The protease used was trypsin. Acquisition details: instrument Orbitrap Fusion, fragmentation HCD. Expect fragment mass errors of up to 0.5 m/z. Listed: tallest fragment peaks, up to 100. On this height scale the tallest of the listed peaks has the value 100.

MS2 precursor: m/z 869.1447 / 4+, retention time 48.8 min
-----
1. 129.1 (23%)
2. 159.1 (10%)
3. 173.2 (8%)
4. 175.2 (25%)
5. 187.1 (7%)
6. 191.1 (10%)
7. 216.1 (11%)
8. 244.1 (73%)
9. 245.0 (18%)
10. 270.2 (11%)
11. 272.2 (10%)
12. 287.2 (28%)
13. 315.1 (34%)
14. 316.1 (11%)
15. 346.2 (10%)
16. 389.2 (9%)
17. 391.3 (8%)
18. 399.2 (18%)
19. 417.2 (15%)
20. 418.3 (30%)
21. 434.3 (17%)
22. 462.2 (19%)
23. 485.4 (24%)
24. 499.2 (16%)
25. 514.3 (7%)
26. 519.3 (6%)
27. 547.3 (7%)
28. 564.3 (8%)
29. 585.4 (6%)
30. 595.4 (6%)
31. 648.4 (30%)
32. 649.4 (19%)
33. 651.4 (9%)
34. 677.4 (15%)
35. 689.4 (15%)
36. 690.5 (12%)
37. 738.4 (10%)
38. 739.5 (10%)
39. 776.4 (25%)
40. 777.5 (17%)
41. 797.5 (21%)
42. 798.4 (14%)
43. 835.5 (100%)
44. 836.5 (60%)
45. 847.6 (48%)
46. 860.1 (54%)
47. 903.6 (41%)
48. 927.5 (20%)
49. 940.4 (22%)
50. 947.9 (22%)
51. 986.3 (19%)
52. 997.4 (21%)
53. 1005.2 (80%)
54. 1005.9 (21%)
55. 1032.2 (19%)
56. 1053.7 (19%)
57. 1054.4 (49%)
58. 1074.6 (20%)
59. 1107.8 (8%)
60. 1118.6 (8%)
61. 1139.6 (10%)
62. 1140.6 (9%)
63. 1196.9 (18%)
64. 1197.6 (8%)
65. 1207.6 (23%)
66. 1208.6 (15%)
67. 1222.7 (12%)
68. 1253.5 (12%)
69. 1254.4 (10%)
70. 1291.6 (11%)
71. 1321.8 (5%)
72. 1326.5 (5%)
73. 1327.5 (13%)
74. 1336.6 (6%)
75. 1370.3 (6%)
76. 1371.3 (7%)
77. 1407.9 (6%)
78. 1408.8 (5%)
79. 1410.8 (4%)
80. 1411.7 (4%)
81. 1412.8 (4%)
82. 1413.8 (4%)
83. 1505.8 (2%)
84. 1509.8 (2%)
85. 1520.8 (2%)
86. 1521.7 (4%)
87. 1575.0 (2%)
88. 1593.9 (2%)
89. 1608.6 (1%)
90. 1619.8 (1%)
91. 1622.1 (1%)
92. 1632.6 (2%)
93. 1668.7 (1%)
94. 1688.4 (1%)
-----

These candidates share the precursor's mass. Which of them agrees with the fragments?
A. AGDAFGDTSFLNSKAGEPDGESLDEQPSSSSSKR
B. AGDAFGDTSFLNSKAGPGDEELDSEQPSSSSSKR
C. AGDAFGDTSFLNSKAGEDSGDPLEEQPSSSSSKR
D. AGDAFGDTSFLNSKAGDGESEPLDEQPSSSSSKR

Answer: A (AGDAFGDTSFLNSKAGEPDGESLDEQPSSSSSKR). Number of matched b and y ions: 29 for A, 24 for B, 24 for C and 23 for D.

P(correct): 0.99
Peak annotations: 835.5 = y8 | 1005.2 = y29³⁺ | 244.1 = b3 | 836.5 = y8 isotope | 903.6 = y17²⁺ | 315.1 = b4 | 418.3 = y8²⁺ | 287.2 = a4 | 175.2 = y1 | 485.4 = b10²⁺ | 1207.6 = y11 | 129.1 = b2 | 797.5 = y15²⁺ | 1074.6 = y10-H2O | 462.2 = b5 | 1032.2 = y20²⁺ | 1196.9 = y23²⁺ | 434.3 = a5 | 1208.6 = y11 isotope | 1253.5 = y24²⁺ | 216.1 = a3 | 738.4 = y7 | 1139.6 = y22²⁺ | 651.4 = y6 | 564.3 = y5 | 1370.3 = y26²⁺ | 519.3 = b6 | 1407.9 = y13 | 1326.5 = y25²⁺ | 1408.8 = y13 isotope | 1521.7 = b16-H2O | 1668.7 = b17